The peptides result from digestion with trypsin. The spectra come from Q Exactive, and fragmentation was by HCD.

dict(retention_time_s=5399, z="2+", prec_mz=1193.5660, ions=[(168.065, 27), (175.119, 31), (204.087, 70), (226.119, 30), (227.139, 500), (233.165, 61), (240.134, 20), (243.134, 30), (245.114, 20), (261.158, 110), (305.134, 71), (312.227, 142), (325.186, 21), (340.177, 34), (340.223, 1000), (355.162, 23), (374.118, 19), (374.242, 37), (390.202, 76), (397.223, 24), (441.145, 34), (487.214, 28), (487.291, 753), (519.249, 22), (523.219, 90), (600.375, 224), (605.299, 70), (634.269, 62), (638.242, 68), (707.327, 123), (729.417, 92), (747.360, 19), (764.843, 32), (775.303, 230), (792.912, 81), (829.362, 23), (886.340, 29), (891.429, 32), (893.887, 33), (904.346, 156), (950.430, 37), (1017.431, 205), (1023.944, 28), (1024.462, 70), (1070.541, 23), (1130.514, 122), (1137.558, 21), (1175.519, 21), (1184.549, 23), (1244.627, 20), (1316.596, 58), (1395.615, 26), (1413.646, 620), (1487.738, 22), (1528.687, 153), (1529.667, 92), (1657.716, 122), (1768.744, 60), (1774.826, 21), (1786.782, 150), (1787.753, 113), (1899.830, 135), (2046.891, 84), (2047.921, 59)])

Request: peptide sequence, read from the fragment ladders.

Precursor m/z 1193.5660, charge 2+, neutral mass 2385.117 Da.

y series, read from the C-terminus, starting from water plus a proton (19.018):
y? 523.219: +504.201 = a gap, left open
y? 638.242: +115.023 = D
y? 775.303: +137.061 = H
y? 904.346: +129.043 = E
y? 1017.431: +113.085 = L/I
y? 1130.514: +113.083 = L/I
y? 1316.596: +186.082 = W
y? 1413.646: +97.050 = P
y? 1528.687: +115.041 = D
y? 1657.716: +129.029 = E
y? 1899.830: +242.114 = a mass that would fit E + L/I, or N + Q
From the last y ion to the whole peptide (MH+): 486.29 = a gap, left open

b fragments, read from the N-terminus, starting with one proton (1.007):
b? 227.139: +226.132 = a gap, left open
b? 340.223: +113.084 = L/I
b? 487.291: +147.068 = F
b? 600.375: +113.084 = L/I
b? 729.417: +129.042 = E
b? 1070.541: +341.124 = a gap, left open

So far the sequence reads [226.132]LFLEEDPWLLEHD[504.201], with masses in place of the unread parts. L is written for L/I.

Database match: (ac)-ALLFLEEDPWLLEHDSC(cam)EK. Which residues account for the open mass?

226.132 = (ac)-AL (calculated 226.132)
504.201 = SC(cam)EK (calculated 504.200)
Total: 2385.120 Da calculated, 2385.117 Da from the precursor.

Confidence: firm, 99%
Ion assignments: 340.223: b3; 487.291: b4; 1413.646: y11; 227.139: b2; 775.303: y6; 600.375: b5; 1017.431: y8; 904.346: y7; 1528.687: y12; 312.227: a3; 1899.830: y15; 707.327: y11^2; 1130.514: y9; 1657.716: y13; 261.158: internal LF; 729.417: b6; 523.219: y4; 390.202: internal FLE; 638.242: y5; 233.165: internal LF-28; 1768.744: y14-18; 1316.596: y10; 950.430: y15^2; 374.242: internal LLF; 893.887: y14^2; 764.843: y12^2; 243.134: internal LE; 886.340: y7-18; 397.223: internal PWL; 829.362: y13^2; 1070.541: b9; 374.118: internal EED